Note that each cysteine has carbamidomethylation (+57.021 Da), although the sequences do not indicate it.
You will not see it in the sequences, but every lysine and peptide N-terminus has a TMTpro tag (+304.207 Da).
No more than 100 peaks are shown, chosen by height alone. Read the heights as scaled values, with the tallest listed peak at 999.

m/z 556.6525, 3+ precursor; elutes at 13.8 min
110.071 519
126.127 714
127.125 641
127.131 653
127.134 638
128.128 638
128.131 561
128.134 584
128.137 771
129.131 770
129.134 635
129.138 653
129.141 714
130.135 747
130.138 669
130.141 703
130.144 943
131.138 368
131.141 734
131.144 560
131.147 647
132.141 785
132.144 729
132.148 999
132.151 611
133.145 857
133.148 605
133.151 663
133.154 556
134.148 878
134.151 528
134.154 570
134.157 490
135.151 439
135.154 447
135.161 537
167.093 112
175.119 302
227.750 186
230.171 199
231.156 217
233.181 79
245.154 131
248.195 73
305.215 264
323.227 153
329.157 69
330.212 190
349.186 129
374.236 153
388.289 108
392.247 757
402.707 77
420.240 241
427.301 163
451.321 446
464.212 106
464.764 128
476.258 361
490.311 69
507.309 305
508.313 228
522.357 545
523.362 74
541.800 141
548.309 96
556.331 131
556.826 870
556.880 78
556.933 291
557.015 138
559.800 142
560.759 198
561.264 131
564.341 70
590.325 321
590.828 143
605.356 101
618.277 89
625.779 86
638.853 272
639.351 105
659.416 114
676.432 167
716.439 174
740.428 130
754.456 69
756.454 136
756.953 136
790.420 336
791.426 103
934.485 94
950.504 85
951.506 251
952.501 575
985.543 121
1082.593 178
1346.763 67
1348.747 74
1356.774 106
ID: SPPPGPDGHAK, almost certain
Modifications: only the fixed ones
Elemental formula: C62[13C]14H120N16[15N]4O21
Theoretical neutral mass: 1666.9288 Da
Error: +4.1 ppm
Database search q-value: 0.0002
From protein: tRNA (guanine-N(7)-)-methyltransferase non-catalytic subunit WDR4 (WDR4, P57081)
Location: 391-401
Organism: Homo sapiens
Precursor neutral mass: 1666.936 Da
Order taken from the database: P6-D7
Identified fragments: 110.07 [imm. H], 126.13 [reporter], 127.13 [reporter], 127.13 [reporter], 127.13 [reporter], 128.13 [reporter], 128.13 [reporter], 128.13 [reporter], 128.14 [reporter], 129.13 [reporter], 129.13 [reporter], 129.14 [reporter], 129.14 [reporter], 130.14 [reporter], 130.14 [reporter], 130.14 [reporter], 130.14 [reporter], 131.14 [reporter], 131.14 [reporter], 131.14 [reporter], 131.15 [reporter], 132.14 [reporter], 132.14 [reporter], 132.15 [reporter], 132.15 [reporter], 133.15 [reporter], 133.15 [reporter], 133.15 [reporter], 133.15 [reporter], 134.15 [reporter], 134.15 [reporter], 134.15 [reporter], 134.16 [reporter], 135.15 [reporter], 135.15 [reporter], 135.16 [reporter], 305.22 [tag ion], 330.21 [y3 2+], 349.19 [internal PPPG], 392.25 [b1], 451.32 [y1], 464.21 [internal PPGPD], 464.76 [y6 2+], 522.36 [y2], 523.36 [y2 iso1], 541.80 [y8 2+], 561.26 [internal PPPGPD], 590.33 [y9 2+], 590.83 [y9 2+ iso1], 638.85 [y10 2+], 639.35 [y10 2+ iso1], 659.42 [y3], 716.44 [y4], 740.43 [b5], 952.50 [b7], 985.54 [y7], 1082.59 [y8]

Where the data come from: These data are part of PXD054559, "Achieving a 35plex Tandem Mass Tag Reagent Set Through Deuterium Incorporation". In terms of species, the sample is from Homo sapiens. The sample: material: cells. Protein cleavage by trypsin. Method used for fragmentation: HCD.